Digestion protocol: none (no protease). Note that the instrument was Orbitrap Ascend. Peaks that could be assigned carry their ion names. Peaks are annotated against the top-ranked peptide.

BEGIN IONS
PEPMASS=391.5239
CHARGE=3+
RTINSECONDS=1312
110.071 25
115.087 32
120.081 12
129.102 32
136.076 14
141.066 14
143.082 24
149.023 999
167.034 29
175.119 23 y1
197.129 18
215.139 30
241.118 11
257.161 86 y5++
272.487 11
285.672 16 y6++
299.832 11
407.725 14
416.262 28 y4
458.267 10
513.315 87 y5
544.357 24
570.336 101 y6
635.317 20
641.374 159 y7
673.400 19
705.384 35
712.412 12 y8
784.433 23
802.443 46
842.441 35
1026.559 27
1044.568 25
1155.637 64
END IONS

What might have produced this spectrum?
DSEEAAGPALGR
Confidence: 99%